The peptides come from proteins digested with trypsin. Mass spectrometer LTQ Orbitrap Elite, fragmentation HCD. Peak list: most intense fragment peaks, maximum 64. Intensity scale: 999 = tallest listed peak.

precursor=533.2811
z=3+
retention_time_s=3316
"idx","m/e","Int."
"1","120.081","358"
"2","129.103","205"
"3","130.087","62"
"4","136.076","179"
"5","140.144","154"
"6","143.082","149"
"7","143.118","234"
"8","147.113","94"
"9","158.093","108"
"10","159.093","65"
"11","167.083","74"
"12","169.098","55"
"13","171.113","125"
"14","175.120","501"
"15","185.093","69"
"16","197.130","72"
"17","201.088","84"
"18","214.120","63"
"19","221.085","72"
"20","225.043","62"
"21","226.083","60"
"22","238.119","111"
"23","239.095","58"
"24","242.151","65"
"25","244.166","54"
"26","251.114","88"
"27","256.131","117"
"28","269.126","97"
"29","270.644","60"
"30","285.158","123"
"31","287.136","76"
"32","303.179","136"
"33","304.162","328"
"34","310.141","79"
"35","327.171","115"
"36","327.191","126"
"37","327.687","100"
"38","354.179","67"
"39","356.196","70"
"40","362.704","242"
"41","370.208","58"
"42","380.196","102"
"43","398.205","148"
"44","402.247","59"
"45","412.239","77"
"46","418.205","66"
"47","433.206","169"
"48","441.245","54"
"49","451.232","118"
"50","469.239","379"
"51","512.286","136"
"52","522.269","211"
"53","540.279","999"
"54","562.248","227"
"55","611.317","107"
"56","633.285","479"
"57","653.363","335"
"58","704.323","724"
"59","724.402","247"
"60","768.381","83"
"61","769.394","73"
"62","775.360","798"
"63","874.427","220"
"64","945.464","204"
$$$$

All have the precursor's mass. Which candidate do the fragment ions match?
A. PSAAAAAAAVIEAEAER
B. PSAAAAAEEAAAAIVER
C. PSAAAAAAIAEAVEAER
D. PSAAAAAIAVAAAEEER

D, sequence PSAAAAAIAVAAAEEER. Tally of matched b and y ions: 10 for A, 8 for B, 11 for C and 17 for D.

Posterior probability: 99%
Assigned peaks:
m/z 175.12: y(1)
m/z 304.16: y(2)
m/z 433.21: y(3)
m/z 562.25: y(4)
m/z 633.29: y(5)
m/z 704.32: y(6)
m/z 775.36: y(7)
m/z 874.43: y(8)
m/z 945.46: y(9)
m/z 185.09: b(2)
m/z 256.13: b(3)
m/z 327.17: b(4)
m/z 398.21: b(5)
m/z 469.24: b(6)
m/z 540.28: b(7)
m/z 653.36: b(8)
m/z 724.40: b(9)
m/z 158.09: y(1)-NH3
m/z 287.14: y(2)-NH3
m/z 167.08: b(2)-H2O
m/z 238.12: b(3)-H2O
m/z 380.20: b(5)-H2O
m/z 451.23: b(6)-H2O
m/z 522.27: b(7)-H2O
m/z 370.21: a(5)
m/z 441.25: a(6)
m/z 512.29: a(7)
m/z 143.08: int(AA)
m/z 143.12: int(AV-CO)
m/z 171.11: int(AV)
m/z 201.09: int(AE)
m/z 214.12: int(AAA)
m/z 242.15: int(AVA)
m/z 285.16: int(AAAA)